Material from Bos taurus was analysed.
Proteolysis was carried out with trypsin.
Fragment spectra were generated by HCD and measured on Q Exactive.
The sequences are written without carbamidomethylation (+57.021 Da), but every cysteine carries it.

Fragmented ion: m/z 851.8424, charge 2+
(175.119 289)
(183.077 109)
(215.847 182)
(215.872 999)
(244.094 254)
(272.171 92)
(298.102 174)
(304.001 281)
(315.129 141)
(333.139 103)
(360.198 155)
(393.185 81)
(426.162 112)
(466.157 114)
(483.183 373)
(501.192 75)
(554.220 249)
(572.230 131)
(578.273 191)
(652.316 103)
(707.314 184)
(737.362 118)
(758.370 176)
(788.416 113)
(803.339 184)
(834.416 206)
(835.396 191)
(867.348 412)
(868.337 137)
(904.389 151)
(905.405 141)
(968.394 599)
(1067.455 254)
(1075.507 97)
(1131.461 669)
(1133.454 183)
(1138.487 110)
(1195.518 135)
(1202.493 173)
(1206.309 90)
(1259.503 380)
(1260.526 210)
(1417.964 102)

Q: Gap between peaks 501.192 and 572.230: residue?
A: A gap of 71.038 fits alanine (A), residue mass 71.037.

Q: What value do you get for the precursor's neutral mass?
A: In daltons, 1701.670, from (m/z − 1.00728) × 2.

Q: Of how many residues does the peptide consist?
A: It has 15 residues.

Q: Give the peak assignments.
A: 1131.461: y9 | 968.394: y8 | 867.348: y7 | 1259.503: y11 | 483.183: b5-H2O | 175.119: y1 | 244.094: internal DQ | 1067.455: y9-CH4SO | 554.220: b6-H2O | 578.273: y5 | 707.314: y6 | 298.102: b3-H2O | 1202.493: y10 | 360.198: y3 | 904.389: y8-CH4SO | 315.129: internal ADQ | 1195.518: y11-CH4SO | 572.230: b6 | 426.162: b4-H2O | 1138.487: y10-CH4SO | 183.077: b2-H2O | 501.192: b5

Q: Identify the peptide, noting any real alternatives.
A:
1. EADQGAYTCEAM[+15.9949]NAR (confidence 99%)